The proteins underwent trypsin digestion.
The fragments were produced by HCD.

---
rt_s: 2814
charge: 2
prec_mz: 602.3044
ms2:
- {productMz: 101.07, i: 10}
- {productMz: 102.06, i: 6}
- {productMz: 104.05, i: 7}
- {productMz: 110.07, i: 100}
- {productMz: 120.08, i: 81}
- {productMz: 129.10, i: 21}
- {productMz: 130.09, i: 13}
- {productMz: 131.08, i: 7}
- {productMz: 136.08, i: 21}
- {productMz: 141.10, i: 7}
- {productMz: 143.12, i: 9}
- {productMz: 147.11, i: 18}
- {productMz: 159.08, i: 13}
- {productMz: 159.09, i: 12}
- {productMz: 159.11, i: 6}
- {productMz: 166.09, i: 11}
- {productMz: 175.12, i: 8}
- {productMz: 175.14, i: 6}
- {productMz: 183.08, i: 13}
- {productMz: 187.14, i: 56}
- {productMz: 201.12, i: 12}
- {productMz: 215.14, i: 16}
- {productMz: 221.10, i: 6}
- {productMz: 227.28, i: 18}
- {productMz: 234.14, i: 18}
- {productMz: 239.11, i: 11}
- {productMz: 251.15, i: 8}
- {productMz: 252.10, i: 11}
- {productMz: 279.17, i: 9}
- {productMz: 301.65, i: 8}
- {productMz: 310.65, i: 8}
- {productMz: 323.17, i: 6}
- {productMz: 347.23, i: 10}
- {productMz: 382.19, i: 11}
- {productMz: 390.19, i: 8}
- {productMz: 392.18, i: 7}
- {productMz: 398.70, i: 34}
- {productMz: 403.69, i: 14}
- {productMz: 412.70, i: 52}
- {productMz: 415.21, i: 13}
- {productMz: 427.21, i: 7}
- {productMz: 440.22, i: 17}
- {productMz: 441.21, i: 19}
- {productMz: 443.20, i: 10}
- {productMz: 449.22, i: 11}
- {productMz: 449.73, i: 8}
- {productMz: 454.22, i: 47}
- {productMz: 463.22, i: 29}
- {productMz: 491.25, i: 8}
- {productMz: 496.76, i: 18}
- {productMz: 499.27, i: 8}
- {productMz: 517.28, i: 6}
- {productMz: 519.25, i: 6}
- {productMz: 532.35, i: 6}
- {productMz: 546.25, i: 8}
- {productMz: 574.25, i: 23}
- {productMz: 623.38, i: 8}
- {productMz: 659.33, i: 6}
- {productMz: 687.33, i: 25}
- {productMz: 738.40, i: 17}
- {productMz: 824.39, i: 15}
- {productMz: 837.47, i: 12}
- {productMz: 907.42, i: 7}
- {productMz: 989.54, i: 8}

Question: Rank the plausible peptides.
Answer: TGFHMLHTLF
How sure: very strong

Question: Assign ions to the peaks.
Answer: imm. M 104.05, imm. H 110.07, imm. F 120.08, a(2)+ 131.08, b(2)+ 159.08, y(1)+ 166.09, TL-CO internal 187.14, TL internal 215.14, HT-H2O internal 221.10, HT internal 239.11, LH internal 251.15, y(2)+ 279.17, HML internal 382.19, b(7)-H2O++ 403.69, b(7)++ 412.70, a(4)+ 415.21, b(4)+ 443.20, y(7)++ 449.73, b(8)-H2O++ 454.22, b(8)++ 463.22, y(4)-H2O+ 499.27, y(4)+ 517.28, HMLH internal 519.25, a(5)+ 546.25, b(5)+ 574.25, a(6)+ 659.33, b(6)+ 687.33, b(7)+ 824.39, b(8)-H2O+ 907.42

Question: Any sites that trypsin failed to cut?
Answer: No.

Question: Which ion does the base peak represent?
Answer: It is imm. H at m/z 110.07: the immonium ion of histidine.

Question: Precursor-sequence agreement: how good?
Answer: The deviation from the calculated m/z of 602.3026 is +3.0 ppm.